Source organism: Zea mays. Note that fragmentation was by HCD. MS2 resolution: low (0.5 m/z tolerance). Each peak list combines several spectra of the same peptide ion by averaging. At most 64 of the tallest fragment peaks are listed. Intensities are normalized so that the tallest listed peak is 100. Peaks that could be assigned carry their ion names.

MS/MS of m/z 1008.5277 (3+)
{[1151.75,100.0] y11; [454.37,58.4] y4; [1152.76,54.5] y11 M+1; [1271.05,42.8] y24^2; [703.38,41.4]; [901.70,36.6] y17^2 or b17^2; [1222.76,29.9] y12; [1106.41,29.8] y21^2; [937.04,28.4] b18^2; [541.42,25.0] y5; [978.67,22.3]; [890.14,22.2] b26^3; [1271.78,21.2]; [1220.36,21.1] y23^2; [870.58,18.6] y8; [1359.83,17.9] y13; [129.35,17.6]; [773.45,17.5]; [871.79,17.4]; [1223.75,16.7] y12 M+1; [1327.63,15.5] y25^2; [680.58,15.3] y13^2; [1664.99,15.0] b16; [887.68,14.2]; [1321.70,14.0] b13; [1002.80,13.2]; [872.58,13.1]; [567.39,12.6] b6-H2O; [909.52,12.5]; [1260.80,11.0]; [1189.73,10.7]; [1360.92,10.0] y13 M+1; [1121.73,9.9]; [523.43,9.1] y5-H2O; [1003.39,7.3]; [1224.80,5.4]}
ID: DPSAITVEHASNVTIEHAPAISIESPPLK
Confidence: 90%
Not ruled out: -
Mods: none
Molecular formula: C133H215N35O45
Share of listed intensity explained: 72%
Order not fixed by the main ion series: D1-A4, V7-E8, H9-V13, T14-E16, P19-I21, S22-E24, P27-K29